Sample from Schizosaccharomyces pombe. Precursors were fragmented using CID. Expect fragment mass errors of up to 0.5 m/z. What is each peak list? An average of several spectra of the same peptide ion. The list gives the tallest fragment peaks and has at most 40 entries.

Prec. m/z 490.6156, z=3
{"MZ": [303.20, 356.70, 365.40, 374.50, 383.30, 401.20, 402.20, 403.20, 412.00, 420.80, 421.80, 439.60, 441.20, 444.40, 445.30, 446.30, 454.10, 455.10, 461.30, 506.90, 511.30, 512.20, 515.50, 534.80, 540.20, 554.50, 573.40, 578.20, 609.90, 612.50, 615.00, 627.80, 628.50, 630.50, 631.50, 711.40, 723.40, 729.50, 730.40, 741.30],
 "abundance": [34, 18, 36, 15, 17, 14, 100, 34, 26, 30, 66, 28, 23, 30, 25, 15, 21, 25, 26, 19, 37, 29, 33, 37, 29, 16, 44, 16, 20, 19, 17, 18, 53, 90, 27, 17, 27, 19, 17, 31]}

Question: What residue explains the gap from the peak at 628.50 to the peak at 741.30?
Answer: The peaks are 112.80 apart, matching leucine or isoleucine (L/I) with residue mass 113.08.

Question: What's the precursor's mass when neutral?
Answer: 1468.825 Da, where the mass equals 3 times (m/z − 1.00728).

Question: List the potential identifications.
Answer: ESQLAVIVDLVQR (99%)

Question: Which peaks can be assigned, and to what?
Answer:
303.20 y(2)+
365.40 y(6)++
402.20 y(3)+
403.20 y(3)+ isotope
412.00 b(8)-H2O++
420.80 b(8)++
421.80 y(7)++
506.90 y(9)++
511.30 b(5)-H2O+
515.50 y(4)+
534.80 b(10)++
627.80 y(11)++
628.50 b(6)+
630.50 y(5)+
631.50 y(5)+ isotope
729.50 y(6)+
741.30 b(7)+

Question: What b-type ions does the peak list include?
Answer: b6, b7, b8 and b10.

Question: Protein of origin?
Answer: Copper-transporting ATPase ccc2 (ccc2, O59666), residues 403 to 415.

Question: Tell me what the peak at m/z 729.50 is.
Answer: m/z 729.50 is y(6)+: the last 6 residues (VDLVQR), charge 1+.

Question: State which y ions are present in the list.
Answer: y2, y3, y4, y5, y6, y7, y9 and y11.